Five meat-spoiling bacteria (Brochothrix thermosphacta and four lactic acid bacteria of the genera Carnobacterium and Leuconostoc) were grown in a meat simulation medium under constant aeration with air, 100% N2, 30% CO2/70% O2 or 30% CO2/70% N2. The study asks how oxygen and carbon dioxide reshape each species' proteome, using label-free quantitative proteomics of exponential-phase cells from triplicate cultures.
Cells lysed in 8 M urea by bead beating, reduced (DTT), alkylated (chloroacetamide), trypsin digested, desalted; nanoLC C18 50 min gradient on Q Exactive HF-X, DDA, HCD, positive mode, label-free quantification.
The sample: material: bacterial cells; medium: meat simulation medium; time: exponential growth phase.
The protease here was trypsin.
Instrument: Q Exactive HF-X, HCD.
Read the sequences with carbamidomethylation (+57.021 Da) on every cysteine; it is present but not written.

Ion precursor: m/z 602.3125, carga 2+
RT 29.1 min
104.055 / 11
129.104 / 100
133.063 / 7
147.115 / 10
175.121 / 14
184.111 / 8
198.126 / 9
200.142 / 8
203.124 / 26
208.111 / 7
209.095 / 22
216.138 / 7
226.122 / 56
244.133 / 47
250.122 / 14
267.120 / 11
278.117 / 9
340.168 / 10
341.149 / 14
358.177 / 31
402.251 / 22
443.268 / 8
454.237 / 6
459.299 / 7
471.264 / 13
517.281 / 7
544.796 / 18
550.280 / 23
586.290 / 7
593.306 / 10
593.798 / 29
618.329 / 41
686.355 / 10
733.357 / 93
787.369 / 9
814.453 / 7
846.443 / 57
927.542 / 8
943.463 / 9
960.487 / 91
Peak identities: 175.12 -> y1 +R; 402.25 -> y3 +NL; 517.28 -> y4 +D; 618.33 -> y5 +T; 733.36 -> y6 +D; 846.44 -> y7 +I; 960.49 -> y8 +N; 544.80 -> y9++ +K; 244.13 -> b2 +DK; 358.18 -> b3 +N; 471.26 -> b4 +I; 586.29 -> b5 +D; 943.46 -> y8-NH3; 226.12 -> b2-H2O; 340.17 -> b3-H2O; 341.15 -> b3-NH3; 454.24 -> b4-NH3; 216.14 -> a2; 443.27 -> a4; 593.31 -> parent-H2O++; 593.80 -> parent-NH3++
Proposed peptides: {"DKNIDTDNLR": 0.99}
Modified residues: none
Formula: C48H82N16O20
Monoisotopic mass: 1202.5891 Da
Bonds covered: 8 of 9
Source protein: Adenylosuccinate synthetase (purA, A0A2R8A4T9)
Position in protein: 88-97
Organism: Carnobacterium divergens
Neutral mass: 1202.610 Da
Residues the ladder does not order: N8-L9